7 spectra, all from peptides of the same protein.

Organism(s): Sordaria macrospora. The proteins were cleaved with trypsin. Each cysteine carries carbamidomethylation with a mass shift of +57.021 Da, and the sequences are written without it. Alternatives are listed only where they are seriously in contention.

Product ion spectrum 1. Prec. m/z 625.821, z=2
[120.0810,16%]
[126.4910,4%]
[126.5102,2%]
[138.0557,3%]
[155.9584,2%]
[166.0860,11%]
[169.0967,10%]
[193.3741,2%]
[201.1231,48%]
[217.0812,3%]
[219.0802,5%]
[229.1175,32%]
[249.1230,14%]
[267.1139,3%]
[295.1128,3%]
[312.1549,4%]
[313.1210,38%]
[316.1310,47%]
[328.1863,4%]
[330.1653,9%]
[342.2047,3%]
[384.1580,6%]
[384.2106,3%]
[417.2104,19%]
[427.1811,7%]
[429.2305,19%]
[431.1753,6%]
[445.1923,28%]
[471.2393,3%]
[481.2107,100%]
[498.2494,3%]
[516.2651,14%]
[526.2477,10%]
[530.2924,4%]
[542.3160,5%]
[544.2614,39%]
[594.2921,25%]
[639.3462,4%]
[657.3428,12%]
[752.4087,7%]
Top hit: DLTDVIIPAM(+15.99)F
ID confidence: 99%
Annotation:
mz,ion
166.0860,y1 +F
313.1210,y2 +M(+15.99)
384.1580,y3 +A
481.2107,y4 +P
594.2921,y5 +I
229.1175,b2 +DL
330.1653,b3 +T
445.1923,b4 +D
544.2614,b5 +V
657.3428,b6 +I
249.1230,y2-64
295.1128,y2-18
417.2104,y4-64
530.2924,y5-64
312.1549,b3-18
427.1811,b4-18
526.2477,b5-18
201.1231,a2
516.2651,a5
169.0967,internal PA
217.0812,internal TD
219.0802,internal AM(+15.99)
316.1310,internal PAM(+15.99)
328.1863,internal DVI
429.2305,internal LTDV
120.0810,Imm-F

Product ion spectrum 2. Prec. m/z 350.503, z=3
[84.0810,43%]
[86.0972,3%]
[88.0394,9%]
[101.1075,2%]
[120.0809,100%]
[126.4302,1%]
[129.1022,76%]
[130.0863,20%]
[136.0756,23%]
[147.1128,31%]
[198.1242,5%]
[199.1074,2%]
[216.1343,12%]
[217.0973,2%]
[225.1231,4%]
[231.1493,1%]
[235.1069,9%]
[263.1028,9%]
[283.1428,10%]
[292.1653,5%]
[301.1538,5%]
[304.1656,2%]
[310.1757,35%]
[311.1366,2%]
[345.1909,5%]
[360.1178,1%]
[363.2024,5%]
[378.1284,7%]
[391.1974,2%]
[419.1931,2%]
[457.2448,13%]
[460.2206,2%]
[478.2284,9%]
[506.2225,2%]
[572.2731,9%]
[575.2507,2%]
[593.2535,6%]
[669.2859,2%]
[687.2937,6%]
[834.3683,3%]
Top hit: SKFN(+0.98)DFYK
ID confidence: 99%
Annotation:
mz,ion
147.1128,y1 +K
310.1757,y2 +Y
457.2448,y3 +F
572.2731,y4 +D
687.2937,y5 +N(+0.98)
834.3683,y6 +F
216.1343,b2 +SK
363.2024,b3 +F
478.2284,b4 +N(+0.98)
593.2535,b5 +D
129.1022,y1-18
130.0863,y1-17
292.1653,y2-18
669.2859,y5-18
198.1242,b2-18
199.1074,b2-17
345.1909,b3-18
460.2206,b4-18
575.2507,b5-18
235.1069,internal FN(+0.98)-28
263.1028,internal FN(+0.98)
283.1428,internal FY-28
311.1366,internal FY
378.1284,internal FN(+0.98)D
391.1974,internal KFN(+0.98)
506.2225,internal KFN(+0.98)D
84.0810,Imm-K-17
88.0394,Imm-D
101.1075,Imm-K
120.0809,Imm-F
136.0756,Imm-Y

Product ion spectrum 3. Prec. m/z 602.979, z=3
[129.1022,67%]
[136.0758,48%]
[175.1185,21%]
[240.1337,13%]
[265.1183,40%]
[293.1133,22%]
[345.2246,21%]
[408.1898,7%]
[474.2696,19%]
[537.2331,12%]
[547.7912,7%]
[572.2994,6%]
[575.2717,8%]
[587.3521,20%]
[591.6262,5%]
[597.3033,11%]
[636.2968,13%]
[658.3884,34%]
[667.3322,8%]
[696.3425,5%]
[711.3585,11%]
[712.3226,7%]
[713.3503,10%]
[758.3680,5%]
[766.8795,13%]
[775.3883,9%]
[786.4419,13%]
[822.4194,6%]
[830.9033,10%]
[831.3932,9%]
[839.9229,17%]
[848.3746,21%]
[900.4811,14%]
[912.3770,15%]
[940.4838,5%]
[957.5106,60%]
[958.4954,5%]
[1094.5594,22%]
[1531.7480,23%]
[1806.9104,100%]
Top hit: KEQAQQHGNQALEGLR
ID confidence: 99%
Annotation:
mz,ion
175.1185,y1 +R
345.2246,y3 +GL
474.2696,y4 +E
587.3521,y5 +L
658.3884,y6 +A
786.4419,y7 +Q
900.4811,y8 +N
957.5106,y9 +G
1094.5594,y10 +H
547.7912,y10^2+
711.3585,y13^2+ +AQQ
775.3883,y14^2+ +Q
839.9229,y15^2+ +E
713.3503,b6
575.2717,b10^2+
667.3322,b12^2+ +AL
940.4838,y9-17
1531.7480,y14-18
766.8795,y14-17^2+
830.9033,y15-18^2+
831.3932,y15-17^2+
240.1337,b2-18
696.3425,b6-17
597.3033,p-17^3+
1806.9104,p

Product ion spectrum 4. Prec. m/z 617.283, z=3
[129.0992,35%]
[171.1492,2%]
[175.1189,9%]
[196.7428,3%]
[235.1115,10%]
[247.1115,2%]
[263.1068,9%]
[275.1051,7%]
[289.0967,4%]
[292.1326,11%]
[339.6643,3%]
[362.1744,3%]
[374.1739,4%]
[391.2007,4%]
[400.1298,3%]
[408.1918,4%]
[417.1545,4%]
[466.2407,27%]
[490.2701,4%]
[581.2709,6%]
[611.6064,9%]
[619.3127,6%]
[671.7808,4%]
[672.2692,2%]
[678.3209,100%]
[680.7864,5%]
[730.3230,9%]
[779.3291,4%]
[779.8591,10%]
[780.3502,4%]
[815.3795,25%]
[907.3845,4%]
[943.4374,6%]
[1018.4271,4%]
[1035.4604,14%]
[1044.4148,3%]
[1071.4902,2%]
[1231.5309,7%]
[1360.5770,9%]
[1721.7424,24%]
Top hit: KM(+31.99)VVECQQHPDYQR
ID confidence: 90%
Annotation:
mz,ion
175.1189,y1 +R
466.2407,y3 +YQ
581.2709,y4 +D
678.3209,y5 +P
339.6643,y5^2+
815.3795,y6 +H
408.1918,y6^2+
943.4374,y7 +Q
1071.4902,y8 +Q
1231.5309,y9 +C
1360.5770,y10 +E
680.7864,y10^2+
730.3230,y11^2+ +V
779.8591,y12^2+ +V
1721.7424,y13 +M(+31.99)
292.1326,b2 +KM(+31.99)
391.2007,b3 +V
490.2701,b4 +V
619.3127,b5 +E
1035.4604,b8 +CQQ
671.7808,y10-18^2+
672.2692,y10-17^2+
275.1051,b2-17
374.1739,b3-17
1018.4271,b8-17
611.6064,p-17^3+
235.1115,internal M(+31.99)V-28
263.1068,internal M(+31.99)V
289.0967,internal CQ
362.1744,internal M(+31.99)VV
417.1545,internal CQQ

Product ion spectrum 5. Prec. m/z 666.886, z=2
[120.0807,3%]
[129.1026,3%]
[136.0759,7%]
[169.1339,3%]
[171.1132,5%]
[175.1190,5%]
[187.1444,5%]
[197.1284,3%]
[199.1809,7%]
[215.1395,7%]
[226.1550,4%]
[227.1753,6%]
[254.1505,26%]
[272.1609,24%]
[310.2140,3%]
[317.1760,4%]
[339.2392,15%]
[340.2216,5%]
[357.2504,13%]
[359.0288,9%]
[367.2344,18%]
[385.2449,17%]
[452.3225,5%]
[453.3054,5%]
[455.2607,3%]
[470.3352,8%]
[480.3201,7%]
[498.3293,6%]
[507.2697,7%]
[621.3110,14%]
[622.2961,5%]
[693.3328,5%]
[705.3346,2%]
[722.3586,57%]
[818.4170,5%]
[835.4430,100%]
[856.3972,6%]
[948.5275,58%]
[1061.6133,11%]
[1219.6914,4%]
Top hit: LGTLIITNGQFR
ID confidence: 99%
Annotation:
mz,ion
175.1190,y1 +R
507.2697,y4 +GQF
621.3110,y5 +N
722.3586,y6 +T
835.4430,y7 +I
948.5275,y8 +I
1061.6133,y9 +L
1219.6914,y11 +GT
171.1132,b2 +LG
272.1609,b3 +T
385.2449,b4 +L
498.3293,b5 +I
705.3346,y6-17
818.4170,y7-17
254.1505,b3-18
367.2344,b4-18
480.3201,b5-18
357.2504,a4
470.3352,a5
187.1444,internal TL-28
197.1284,internal TL-18
199.1809,internal LI-28
215.1395,internal TL
227.1753,internal LI
120.0807,Imm-F

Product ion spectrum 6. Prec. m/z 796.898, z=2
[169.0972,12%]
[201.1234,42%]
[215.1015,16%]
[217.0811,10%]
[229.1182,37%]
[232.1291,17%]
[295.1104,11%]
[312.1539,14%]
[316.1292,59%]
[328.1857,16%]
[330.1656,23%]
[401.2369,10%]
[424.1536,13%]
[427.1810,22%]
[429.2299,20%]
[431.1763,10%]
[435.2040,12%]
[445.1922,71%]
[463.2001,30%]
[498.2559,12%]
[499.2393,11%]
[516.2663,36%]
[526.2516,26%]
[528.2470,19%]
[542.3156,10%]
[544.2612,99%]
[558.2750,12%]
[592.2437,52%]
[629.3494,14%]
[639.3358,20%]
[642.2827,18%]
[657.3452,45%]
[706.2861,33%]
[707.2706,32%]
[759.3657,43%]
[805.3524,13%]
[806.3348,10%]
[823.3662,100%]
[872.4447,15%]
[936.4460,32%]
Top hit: DLTDVIIPAM(+15.99)FENV
ID confidence: 98%
Annotation:
mz,ion
232.1291,y2 +NV
823.3662,y7
936.4460,y8 +I
229.1182,b2 +DL
330.1656,b3 +T
445.1922,b4 +D
544.2612,b5 +V
657.3452,b6 +I
215.1015,y2-17
759.3657,y7-64
805.3524,y7-18
806.3348,y7-17
312.1539,b3-18
427.1810,b4-18
526.2516,b5-18
639.3358,b6-18
201.1234,a2
516.2663,a5
629.3494,a6
169.0972,internal PA
217.0811,internal TD
295.1104,internal M(+15.99)F
328.1857,internal DVI
424.1536,internal M(+15.99)FE
463.2001,internal PAM(+15.99)F
592.2437,internal PAM(+15.99)FE
706.2861,internal PAM(+15.99)FEN

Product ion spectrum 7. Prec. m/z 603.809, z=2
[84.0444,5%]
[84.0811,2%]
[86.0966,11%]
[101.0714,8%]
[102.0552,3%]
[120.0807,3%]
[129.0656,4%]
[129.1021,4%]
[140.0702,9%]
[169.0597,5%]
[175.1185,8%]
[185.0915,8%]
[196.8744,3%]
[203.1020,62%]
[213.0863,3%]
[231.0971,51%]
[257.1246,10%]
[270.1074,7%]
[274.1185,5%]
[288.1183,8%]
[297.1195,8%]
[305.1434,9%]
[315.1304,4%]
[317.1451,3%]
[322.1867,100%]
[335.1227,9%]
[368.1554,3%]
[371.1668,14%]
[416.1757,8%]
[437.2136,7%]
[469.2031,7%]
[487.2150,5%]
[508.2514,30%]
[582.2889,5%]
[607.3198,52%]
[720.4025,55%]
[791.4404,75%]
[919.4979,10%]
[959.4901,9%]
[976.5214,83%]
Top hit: TEGQALVADFR
ID confidence: 99%
Annotation:
mz,ion
175.1185,y1 +R
322.1867,y2 +F
437.2136,y3 +D
508.2514,y4 +A
607.3198,y5 +V
720.4025,y6 +L
791.4404,y7 +A
919.4979,y8 +Q
976.5214,y9 +G
231.0971,b2 +TE
288.1183,b3 +G
416.1757,b4 +Q
487.2150,b5 +A
959.4901,y9-17
213.0863,b2-18
270.1074,b3-18
469.2031,b5-18
582.2889,b6-18
203.1020,a2
257.1246,internal GQA
297.1195,internal EGQ-18
315.1304,internal EGQ
84.0444,Imm-E-18
86.0966,Imm-L/I
101.0714,Imm-Q
102.0552,Imm-E
120.0807,Imm-F

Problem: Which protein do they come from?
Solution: DNA ligase (SMACR_00082, A0A8S8ZKB7).